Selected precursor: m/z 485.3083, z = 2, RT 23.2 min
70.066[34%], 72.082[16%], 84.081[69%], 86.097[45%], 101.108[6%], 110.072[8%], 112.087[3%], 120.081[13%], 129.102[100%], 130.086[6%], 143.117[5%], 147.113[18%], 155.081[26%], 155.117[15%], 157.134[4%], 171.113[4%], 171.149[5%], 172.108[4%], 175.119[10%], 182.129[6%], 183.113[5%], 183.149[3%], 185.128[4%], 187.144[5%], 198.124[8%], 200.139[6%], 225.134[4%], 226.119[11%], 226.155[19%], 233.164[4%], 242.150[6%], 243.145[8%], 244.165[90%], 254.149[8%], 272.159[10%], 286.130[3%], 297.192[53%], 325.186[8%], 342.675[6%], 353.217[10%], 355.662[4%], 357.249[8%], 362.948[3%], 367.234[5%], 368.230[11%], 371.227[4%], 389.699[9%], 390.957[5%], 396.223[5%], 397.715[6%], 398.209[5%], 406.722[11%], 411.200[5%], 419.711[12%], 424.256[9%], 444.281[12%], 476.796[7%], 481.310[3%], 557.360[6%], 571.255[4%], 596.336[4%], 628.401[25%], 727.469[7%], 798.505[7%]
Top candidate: (carb)-KAVAISLPK
Probability: 0.99
Mass error: +0.2 ppm
Matched intensity: 66%
Cleavages seen: 8 of 8
Source protein: Serpin H1 (SERPINH1, P50454)
Protein positions: 300-308
Stretches of unproven order: none
Interpreted peaks:
Imm-P 70.066
Imm-V 72.082
Imm-K-NH3 84.081
Imm-L/I 86.097
Imm-K 101.108
y1-H2O+ 129.102
y1-NH3+ 130.086
y1+ 147.113
b1+ 172.108
b4-H2O++ 198.124
b2-H2O+ 225.134
b2-NH3+ 226.119
y2-H2O+ 226.155
internal AVA 242.150
b2+ 243.145
y2+ 244.165
internal AIS-H2O 254.149
internal AIS 272.159
b3-NH3+ 325.186
y3+ 357.249
internal VAIS 371.227
b4-NH3+ 396.223
y4+ 444.281
precursor-NH3++ 476.796
y5+ 557.360
b6-NH3+ 596.336
y6+ 628.401
y7+ 727.469
y8+ 798.505

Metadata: In terms of species, the sample is from Homo sapiens. Conditions of this sample: material: lung tissue; clinical group: lung squamous cell carcinoma tumor; method: label-free LC-MS/MS, Q Exactive, basic reversed-phase fractionation; fraction: bRPLC fraction 09. Digestion of the proteins employed trypsin. Peptide fragmentation: HCD.